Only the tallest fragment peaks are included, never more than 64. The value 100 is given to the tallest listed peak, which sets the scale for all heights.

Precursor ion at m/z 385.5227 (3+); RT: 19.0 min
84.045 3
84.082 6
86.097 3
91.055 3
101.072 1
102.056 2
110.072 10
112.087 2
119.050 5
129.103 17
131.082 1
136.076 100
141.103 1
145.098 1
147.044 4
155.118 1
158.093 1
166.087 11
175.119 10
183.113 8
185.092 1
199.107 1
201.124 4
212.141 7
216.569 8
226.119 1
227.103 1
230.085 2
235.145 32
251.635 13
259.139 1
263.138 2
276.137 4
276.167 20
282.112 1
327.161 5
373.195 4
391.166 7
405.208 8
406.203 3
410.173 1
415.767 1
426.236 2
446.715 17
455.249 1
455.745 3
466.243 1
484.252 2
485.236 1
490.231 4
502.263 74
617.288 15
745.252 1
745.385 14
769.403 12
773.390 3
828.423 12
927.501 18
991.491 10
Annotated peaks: y(1) +R (175.119), y(2) +T (276.167), y(3) +E (405.208), y(4) +P (502.263), y(4) 2+ (251.635), y(5) +D (617.288), y(6) +K (745.385), y(6) 2+ (373.195), y(7) 2+ +M(ox) (446.715), y(8) +V (991.491), b(2) +YV (263.138), b(3) +M(ox) (410.173), y(1)-NH3 (158.093), y(2)-NH3 (259.139), y(4)-H2O (484.252), y(4)-NH3 (485.236), y(7)-CH4SO (828.423), a(2) (235.145), internal PE-CO (199.107), internal PE (227.103), internal M(ox)K (276.137), internal M(ox)KD (391.166), internal VM(ox)KD (490.231), Imm-E-H2O (84.045), Imm-K-NH3 (84.082), Imm-E (102.056), Imm-R-NH3 (112.087), Imm-Y (136.076)
Call: YVM(ox)KDPETR (near certain, 99%)
PTMs: oxidation on M3 | Calculated monoisotopic mass: 1153.5438 Da | Precursor error: +2.2 ppm | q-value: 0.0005 | From protein: DNA replication licensing factor MCM4 (MCM4, P33991) | Protein's organism: Homo sapiens | Measured neutral mass: 1153.546 Da

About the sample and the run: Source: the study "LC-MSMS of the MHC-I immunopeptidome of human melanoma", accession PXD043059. Sample origin: Homo sapiens. Recorded for this sample: extract: MHC class I immunoprecipitated peptides. A protease was not used on the sample before the peptides were measured. Data were collected on orbitrap.